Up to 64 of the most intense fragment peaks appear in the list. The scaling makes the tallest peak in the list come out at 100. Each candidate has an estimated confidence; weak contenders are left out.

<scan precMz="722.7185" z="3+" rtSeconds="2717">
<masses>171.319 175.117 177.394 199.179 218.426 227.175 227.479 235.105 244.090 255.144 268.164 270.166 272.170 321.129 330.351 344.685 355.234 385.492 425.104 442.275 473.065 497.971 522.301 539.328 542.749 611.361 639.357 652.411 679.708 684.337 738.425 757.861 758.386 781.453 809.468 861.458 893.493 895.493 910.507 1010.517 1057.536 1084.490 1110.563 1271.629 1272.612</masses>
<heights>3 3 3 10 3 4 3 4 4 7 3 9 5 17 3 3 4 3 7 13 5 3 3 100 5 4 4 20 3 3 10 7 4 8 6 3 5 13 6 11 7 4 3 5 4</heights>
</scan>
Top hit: LLQFHVATM[+15.9949]VDNELPGLPR (prob. 99%)
Modified residues: oxidation on M9 | Formula: C97H156N26O28S | Calculated monoisotopic mass: 2165.1303 Da | Precursor error: +1.6 ppm | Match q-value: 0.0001 | Source protein: DNA-directed RNA polymerase II subunit RPB1 (POLR2A, P24928) | Position in protein: 309-327 | Stretches of unproven order: F4-H5, G16-L17
Assigned peaks: y1 (175.117) | y2 (272.170) | y4 (442.275) | y5 (539.328) | y5^2 (270.166) | y6 (652.411) | y7 (781.453) | y8 (895.493) | y9 (1010.517) | b2 (227.175) | b3 (355.234) | b5 (639.357) | b6 (738.425) | b7 (809.468) | b8 (910.507) | b9 (1057.536) | b11 (1271.629) | b13^2 (757.861) | y2-NH3 (255.144) | y5-NH3 (522.301) | b8-NH3 (893.493) | b12-H2O^2 (684.337) | a2 (199.179) | a5 (611.361) | int(NE) (244.090) | int(LPG) (268.164)

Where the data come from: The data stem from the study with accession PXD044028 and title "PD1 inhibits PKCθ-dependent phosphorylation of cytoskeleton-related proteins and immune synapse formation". Material from Homo sapiens was analysed. Sample details: material: primary CD4 T cells; extract: anti-PKCθ immunoprecipitation. Protease for the digest: trypsin.